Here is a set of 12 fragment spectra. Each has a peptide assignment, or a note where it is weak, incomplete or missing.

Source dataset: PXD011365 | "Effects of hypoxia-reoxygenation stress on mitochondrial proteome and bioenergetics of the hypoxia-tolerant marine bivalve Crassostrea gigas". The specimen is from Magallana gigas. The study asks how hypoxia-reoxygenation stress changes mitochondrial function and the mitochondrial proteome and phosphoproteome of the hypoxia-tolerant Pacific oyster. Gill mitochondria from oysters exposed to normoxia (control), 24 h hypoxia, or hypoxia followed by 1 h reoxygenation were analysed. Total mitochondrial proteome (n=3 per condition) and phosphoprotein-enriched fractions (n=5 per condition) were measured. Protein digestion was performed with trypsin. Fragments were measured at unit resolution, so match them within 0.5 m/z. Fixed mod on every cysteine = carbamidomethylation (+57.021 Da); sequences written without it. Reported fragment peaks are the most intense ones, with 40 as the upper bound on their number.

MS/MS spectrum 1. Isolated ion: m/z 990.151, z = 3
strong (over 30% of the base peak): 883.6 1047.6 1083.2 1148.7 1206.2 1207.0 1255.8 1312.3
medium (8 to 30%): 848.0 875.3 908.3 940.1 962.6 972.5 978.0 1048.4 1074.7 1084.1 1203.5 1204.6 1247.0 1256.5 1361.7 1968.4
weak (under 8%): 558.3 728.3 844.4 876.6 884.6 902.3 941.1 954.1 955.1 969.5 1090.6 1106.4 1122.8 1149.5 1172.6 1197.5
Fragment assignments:
848.0,y14++
883.6,y15++ +A
940.1,y16++ +I
1047.6,y18++ +SQ
1083.2,y19++ +A
1148.7,y20++ +M
1255.8,y22++ +VD
1312.3,y23++ +L
1361.7,y24++ +V
908.3,y24+++
875.3,b8
1090.6,b10 +SQ
1203.5,b11 +I
1256.5,b12-H2O
954.1,b18-H2O++
962.6,b18++ or b9
1206.2,b22++ or y21++
1247.0,y22-NH3++ or y22-H2O++
1204.6,b11 isotope
Candidate peptides:
1) FVVLVDMASQIADGMAYLENENFVHR: highly likely, 90%
Bond coverage: 9 of 25 | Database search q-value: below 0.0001 | Residues whose order the peaks leave open: F1-V2, V5-D6, S9-Q10, D13-R26

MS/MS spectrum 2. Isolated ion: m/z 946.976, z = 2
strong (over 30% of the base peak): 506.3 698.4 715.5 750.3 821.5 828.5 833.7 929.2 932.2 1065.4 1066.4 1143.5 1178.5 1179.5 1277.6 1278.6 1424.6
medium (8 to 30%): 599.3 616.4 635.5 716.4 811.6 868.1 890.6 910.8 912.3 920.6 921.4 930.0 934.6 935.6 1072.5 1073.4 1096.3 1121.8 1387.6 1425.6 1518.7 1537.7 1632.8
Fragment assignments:
506.3,y4
635.5,y5 +E
750.3,y6 +D
821.5,y7 +A
1065.4,y9 +DE
1178.5,y10 +L
1277.6,y11 +V
1424.6,y12 +F
1537.7,y13 +L
833.7,y14++ +Q
616.4,b5
715.5,b6 +V
828.5,b7 +L
1072.5,b9 +DE
1143.5,b10 +A
1387.6,b12 +DE
1518.7,b13 +M
599.3,b5-NH3
698.4,b6-NH3
811.6,b7-NH3
716.4,b6 isotope
1066.4,y9 isotope
1179.5,y10 isotope
1278.6,y11 isotope
1425.6,y12 isotope
Candidate peptides:
1) NIQLFVLDEADEMLSR: almost certain, 99%
Bond coverage: 11 of 15 | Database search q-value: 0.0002 | Residues whose order the peaks leave open: N1-I2, D8-E9, L14-R16

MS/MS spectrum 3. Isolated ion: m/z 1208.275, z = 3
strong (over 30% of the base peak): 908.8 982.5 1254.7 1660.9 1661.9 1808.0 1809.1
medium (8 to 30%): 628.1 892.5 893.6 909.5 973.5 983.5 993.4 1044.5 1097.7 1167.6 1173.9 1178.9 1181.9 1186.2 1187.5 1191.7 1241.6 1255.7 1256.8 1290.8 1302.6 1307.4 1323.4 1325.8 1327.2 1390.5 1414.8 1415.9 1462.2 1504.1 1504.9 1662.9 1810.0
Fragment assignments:
973.5,y8
1044.5,y9 +A
1254.7,y11 +PI
628.1,y11++
908.8,y16++
982.5,y17++ +F
1323.4,y23++
1660.9,b15
1808.0,b16 +F
1325.8,b24++
1390.5,b25++ +E
1504.1,b27++ +IN
1187.5,b11-H2O
1255.7,y11 isotope
1661.9,b15 isotope
Candidate peptides:
1) EVGGEMVFEQVLDQVFPITSYPIAEINQNSIR: about even, 60%

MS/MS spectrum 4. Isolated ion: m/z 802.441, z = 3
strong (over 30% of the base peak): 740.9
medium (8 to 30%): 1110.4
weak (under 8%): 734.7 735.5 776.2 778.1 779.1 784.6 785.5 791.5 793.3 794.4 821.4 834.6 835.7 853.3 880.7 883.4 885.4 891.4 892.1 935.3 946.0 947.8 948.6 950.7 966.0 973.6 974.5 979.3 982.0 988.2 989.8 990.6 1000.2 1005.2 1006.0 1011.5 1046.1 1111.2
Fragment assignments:
778.1,y13++
834.6,y14++ +L
1005.2,y17++ +DLL
1110.4,y19++ +PI
740.9,y19+++
Candidate peptides:
1) SVPIDLLLPDKTYAFFSHTIK: highly likely, 90%
Bond coverage: 4 of 20 | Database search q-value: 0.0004 | Residues whose order the peaks leave open: S1-V2, P3-I4, D5-L7, P9-K21

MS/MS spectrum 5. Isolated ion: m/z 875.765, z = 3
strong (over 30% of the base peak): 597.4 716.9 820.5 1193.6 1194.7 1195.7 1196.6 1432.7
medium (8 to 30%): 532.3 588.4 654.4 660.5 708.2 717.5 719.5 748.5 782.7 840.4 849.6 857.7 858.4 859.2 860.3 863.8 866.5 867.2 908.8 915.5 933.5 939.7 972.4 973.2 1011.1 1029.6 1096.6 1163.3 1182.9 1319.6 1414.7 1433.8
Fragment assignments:
588.4,y6
719.5,y7 +M
820.5,y8 +T
933.5,y9 +L
1096.6,y10 +Y
1193.6,y11 +P
597.4,y11++
939.7,y17++
748.5,b7
1319.6,b12
660.5,b12++
1432.7,b13 +L
716.9,b13++
1163.3,b21++
915.5,y9-H2O
866.5,y16-H2O++
858.4,b8-H2O
1414.7,b13-H2O
859.2,b8-H2O isotope
1194.7,y11 isotope
1433.8,b13 isotope
Candidate peptides:
1) IELSSSMQTDINLPYLTMDATGPK: highly likely, 90%
Bond coverage: 9 of 23 | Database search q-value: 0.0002 | Residues whose order the peaks leave open: I1-M7, Q8-N12, D19-T21, G22-K24

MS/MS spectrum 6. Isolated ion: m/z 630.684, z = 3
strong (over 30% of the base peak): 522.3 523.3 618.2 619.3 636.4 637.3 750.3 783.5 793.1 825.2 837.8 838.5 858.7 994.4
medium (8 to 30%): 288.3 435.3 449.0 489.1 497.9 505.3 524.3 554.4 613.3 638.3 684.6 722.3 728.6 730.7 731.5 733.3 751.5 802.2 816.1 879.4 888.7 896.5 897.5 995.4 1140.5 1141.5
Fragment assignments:
288.3,y2 +LR
435.3,y3 +F
522.3,y4 +S
637.3,y5 +D
750.3,y6 +I
879.4,y7 +E
994.4,y8 +D
497.9,y8++
554.4,y9++ +I
684.6,y11++ +IF
825.2,y14++ +PAI
523.3,b5
636.4,b6 +I
783.5,b7 +F
896.5,b8 +I
449.0,b8++
1140.5,b10 +DE
728.6,b13++ +IDS
802.2,b14++ +F
858.7,b15++ +L
733.3,y6-NH3
816.1,y14-H2O++
793.1,b14-H2O++
505.3,b5-H2O or y4-NH3
524.3,b5 isotope
638.3,y5 isotope
751.5,y6 isotope
897.5,b8 isotope
995.4,y8 isotope
1141.5,b10 isotope
Candidate peptides:
1) LQPAIIFIDEIDSFLR: almost certain, 99%
Bond coverage: 12 of 15 | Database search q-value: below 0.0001 | Residues whose order the peaks leave open: L1-Q2, P3-I5

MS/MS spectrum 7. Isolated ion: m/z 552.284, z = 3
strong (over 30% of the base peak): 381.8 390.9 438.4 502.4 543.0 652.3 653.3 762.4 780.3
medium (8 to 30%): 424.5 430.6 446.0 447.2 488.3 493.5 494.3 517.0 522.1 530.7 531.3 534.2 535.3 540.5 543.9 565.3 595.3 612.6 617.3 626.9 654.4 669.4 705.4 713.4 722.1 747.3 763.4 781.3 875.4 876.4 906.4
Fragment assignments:
595.3,y5
652.3,y6 +G
780.3,y7 +Q
390.9,y7++
447.2,y8++ +I
722.1,y12++
762.4,b6
381.8,b6++
875.4,b7 +I
438.4,b7++
502.4,b8++ +Q
530.7,b9++ +G
653.3,y6 isotope
781.3,y7 isotope
876.4,b7 isotope
Candidate peptides:
1) VIRDFMIQGGDFTR: highly likely, 90%
Bond coverage: 5 of 13 | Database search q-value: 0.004 | Residues whose order the peaks leave open: V1-I2, R3-M6, G10-R14

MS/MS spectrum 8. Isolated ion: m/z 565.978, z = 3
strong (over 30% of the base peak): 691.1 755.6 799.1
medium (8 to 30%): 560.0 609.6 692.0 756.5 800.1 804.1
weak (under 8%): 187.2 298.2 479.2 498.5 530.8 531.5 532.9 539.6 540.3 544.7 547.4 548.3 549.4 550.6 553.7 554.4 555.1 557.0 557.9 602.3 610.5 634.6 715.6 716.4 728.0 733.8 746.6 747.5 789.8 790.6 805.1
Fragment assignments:
609.6,y10++
691.1,y11++ +Y
755.6,y12++ +E
799.1,y13++ +S
187.2,b2 +VS
479.2,b4 +EY
804.1,b7 +VPE
805.1,b7 isotope
Candidate peptides:
1) VSEYVPEIVEYIKK: highly likely, 90%
Bond coverage: 5 of 13 | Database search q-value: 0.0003 | Residues whose order the peaks leave open: V5-E7, I8-K14

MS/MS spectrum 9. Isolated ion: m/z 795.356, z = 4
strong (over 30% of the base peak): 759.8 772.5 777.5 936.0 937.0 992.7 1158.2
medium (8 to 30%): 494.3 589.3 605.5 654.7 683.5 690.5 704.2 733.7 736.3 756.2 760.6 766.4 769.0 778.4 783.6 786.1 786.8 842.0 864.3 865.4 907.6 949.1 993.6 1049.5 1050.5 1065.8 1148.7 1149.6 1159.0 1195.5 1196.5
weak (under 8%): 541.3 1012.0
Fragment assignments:
690.5,y12++
777.5,y14++ +SS
842.0,y15++ +E
907.6,y16++ +M
936.0,y17++ +G
992.7,y18++ +L
1158.2,y21++ +PSF
772.5,y21+++
736.3,b6
864.3,b7 +Q
1195.5,b10 +PSF
605.5,y10++ or y16+++
865.4,b7 isotope
1196.5,b10 isotope
Candidate peptides:
1) CPEAMFQPSFLGMESSGIHETSYNSIMK: highly likely, 90%
Bond coverage: 8 of 27 | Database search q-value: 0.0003 | Residues whose order the peaks leave open: C1-F6, P8-F10, G17-K28

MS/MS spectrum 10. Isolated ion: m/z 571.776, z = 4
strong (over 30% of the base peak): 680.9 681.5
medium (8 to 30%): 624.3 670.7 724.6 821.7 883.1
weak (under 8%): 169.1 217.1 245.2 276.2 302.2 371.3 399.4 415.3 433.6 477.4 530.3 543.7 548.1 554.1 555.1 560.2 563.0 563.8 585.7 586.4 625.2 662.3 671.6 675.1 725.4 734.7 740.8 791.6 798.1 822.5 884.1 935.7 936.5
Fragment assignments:
276.2,y2 +TR
821.7,y15++
548.1,y15+++
585.7,y16+++ +L
624.3,y17+++ +D
680.9,y19+++ +GL
724.6,y20+++ +M
245.2,b2 +IM
554.1,b11++
670.7,b19+++
217.1,a2
Candidate peptides:
1) IMGLDLPDGGHLTHGFMTDTR: almost certain, 99%
Bond coverage: 7 of 20 | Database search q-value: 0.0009 | Residues whose order the peaks leave open: G3-L4, P7-H11, L12-D19, T20-R21

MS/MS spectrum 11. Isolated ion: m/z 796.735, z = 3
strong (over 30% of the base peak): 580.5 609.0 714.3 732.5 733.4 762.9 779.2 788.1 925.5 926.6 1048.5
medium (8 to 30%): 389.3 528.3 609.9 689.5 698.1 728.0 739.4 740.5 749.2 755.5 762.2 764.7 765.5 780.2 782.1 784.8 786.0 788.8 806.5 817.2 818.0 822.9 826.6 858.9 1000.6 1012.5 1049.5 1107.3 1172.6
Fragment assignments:
389.3,y3 +TLR
806.5,y6 +CQE
580.5,y9++ +PQQ
609.0,y10++ +G
732.5,y12++ +SC
782.1,y13++ +V
817.2,y14++ +A
755.5,b7
826.6,b8 +A
925.5,b9 +V
1012.5,b10 +S
1172.6,b11 +C
728.0,b14++ +GPQ
1000.6,b18++
926.6,b9 isotope
Candidate peptides:
1) KLASEIIAVSCGPQQCQETLR: almost certain, 99%
Bond coverage: 9 of 20 | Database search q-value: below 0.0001 | Residues whose order the peaks leave open: K1-I7, P13-Q14, C16-E18, T19-R21

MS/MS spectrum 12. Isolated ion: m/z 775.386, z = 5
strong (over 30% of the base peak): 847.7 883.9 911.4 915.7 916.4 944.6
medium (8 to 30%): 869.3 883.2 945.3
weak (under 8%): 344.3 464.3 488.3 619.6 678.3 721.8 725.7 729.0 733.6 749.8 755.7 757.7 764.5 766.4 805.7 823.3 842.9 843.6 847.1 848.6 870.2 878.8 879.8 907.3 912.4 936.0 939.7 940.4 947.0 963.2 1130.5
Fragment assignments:
823.3,y7
869.3,y16++
883.9,y24+++
488.3,b5
Candidate peptides:
1) VDEGSPAEAAGLKEGDRIVEINGTNIGNENHQQVVGR: about even, 60%